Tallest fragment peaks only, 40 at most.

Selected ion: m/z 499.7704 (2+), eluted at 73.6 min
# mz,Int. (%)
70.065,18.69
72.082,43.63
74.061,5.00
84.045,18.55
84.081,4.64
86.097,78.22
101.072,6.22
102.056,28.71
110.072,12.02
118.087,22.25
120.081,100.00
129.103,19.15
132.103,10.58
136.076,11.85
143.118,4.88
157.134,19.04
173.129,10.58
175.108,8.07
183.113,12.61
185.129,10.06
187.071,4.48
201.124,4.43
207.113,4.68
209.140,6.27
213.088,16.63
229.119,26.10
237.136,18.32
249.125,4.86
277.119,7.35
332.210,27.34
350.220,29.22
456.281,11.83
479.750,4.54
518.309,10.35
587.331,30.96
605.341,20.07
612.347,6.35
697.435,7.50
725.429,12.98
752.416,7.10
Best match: HVLPASFEV
Chance of being right: 99%
Modified residues: none | Molecular formula: C47H71N11O13 | Calculated mass: 997.5233 Da | Error: +3.0 ppm | Explained intensity: 72% | Bond coverage: 6 of 8 | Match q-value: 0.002 | Protein match: ATP synthase subunit C lysine N-methyltransferase (ATPSCKMT, Q6P4H8)
Matched peaks:
  118.087 y_1
  237.136 b_2
  350.220 b_3
  518.309 b_5
  605.341 b_6
  752.416 b_7
  229.119 y_2-H2O
  332.210 b_3-H2O
  587.331 b_6-H2O
  209.140 a_2
  249.125 int. FE-CO
  277.119 int. FE
  70.065 immonium P
  72.082 immonium V
  84.045 immonium E-H2O
  86.097 immonium L/I
  102.056 immonium E
  110.072 immonium H
  120.081 immonium F

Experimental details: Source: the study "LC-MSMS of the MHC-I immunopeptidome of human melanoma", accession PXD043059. The sample was taken from Homo sapiens. Sample details: extract: MHC class I immunoprecipitated peptides. Peptides analyzed as is, no protease digest. The data come from orbitrap.